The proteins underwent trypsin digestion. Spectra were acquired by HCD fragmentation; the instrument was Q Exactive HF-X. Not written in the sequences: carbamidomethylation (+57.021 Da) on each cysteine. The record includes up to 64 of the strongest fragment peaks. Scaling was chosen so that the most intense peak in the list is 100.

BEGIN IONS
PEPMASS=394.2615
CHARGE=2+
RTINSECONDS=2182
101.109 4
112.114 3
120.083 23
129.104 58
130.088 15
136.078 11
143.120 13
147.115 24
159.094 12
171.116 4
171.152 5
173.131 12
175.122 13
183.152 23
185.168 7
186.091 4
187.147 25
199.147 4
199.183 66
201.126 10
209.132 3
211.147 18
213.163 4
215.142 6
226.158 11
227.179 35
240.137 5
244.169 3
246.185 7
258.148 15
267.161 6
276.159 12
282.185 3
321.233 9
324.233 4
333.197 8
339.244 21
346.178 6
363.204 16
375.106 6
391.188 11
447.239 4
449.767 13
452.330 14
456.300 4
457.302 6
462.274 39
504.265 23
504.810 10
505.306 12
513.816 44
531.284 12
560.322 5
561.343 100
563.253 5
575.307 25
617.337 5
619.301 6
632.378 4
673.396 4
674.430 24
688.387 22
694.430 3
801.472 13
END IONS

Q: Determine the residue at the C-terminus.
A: R, arginine.

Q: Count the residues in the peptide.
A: 7 residues.

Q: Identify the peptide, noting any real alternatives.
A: ILVVTSR
ID confidence: 98%

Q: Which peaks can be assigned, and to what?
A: 175.122 = y1, 363.204 = y3, 462.274 = y4, 561.343 = y5, 674.430 = y6, 227.179 = b2, 346.178 = y3-NH3, 199.183 = a2

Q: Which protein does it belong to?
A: Maltose phosphorylase (mdxK, A0A2X0S1T0, Brochothrix thermosphacta), residues 260 to 266 (not unique: other genes encoding it, 1).